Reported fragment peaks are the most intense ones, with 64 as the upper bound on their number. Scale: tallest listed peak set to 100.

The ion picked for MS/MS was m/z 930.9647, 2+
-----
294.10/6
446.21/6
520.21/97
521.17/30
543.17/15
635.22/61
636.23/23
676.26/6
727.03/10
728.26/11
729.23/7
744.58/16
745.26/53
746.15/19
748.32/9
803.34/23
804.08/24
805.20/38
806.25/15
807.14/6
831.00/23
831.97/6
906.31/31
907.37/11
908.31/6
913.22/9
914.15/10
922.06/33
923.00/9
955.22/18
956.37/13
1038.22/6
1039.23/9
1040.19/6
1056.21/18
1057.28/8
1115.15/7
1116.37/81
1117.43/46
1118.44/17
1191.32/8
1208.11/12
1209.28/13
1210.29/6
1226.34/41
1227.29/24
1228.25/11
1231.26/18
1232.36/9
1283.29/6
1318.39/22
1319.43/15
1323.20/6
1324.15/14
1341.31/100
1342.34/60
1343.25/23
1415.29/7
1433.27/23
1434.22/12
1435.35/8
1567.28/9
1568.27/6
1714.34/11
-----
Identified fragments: 294.10 y2 | 520.21 y4 | 635.22 y5 | 748.32 y6 | 805.20 y7 | 906.31 y8 | 1116.37 y10 | 1231.26 y11 | 1318.39 y12 | 1433.27 y13 | 831.00 y15++ | 543.17 b5 | 745.26 b7 | 955.22 b9 | 1056.21 b10 | 1226.34 b12 | 1341.31 b13 | 1567.28 b15 | 1714.34 b16 | 1415.29 y13-H2O | 727.03 b7-H2O | 728.26 b7-NH3 | 1038.22 b10-H2O | 1039.23 b10-NH3 | 1209.28 b12-NH3 | 922.06 prec-H2O++ | 521.17 y4 isotope | 636.23 y5 isotope | 746.15 b7 isotope | 806.25 y7 isotope | 907.37 y8 isotope | 956.37 b9 isotope | 1040.19 b10-NH3 isotope | 1057.28 b10 isotope | 1117.43 y10 isotope | 1210.29 b12-NH3 isotope | 1227.29 b12 isotope | 1232.36 y11 isotope | 1319.43 y12 isotope | 1342.34 b13 isotope | 1434.22 y13 isotope | 1568.27 b15 isotope
Ranking: {"LSNLDSDPLTGLDPEFK": "secure, 99%"}
Modifications: none; Elemental formula: C82H129N19O30; Monoisotopic mass: 1859.9153 Da; Precursor mass error: -0.2 ppm; Intensity explained: 82%; Observed mass: 1859.915 Da; Order not shown by the fragments: L1-S2, N3-L4, P8-L9, P14-E15

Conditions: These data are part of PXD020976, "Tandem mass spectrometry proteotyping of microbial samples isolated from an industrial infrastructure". Peptides were produced with trypsin as the protease. Tandem mass spectra were obtained on LTQ Orbitrap. Fragments were measured at unit resolution, so match them within 0.5 m/z.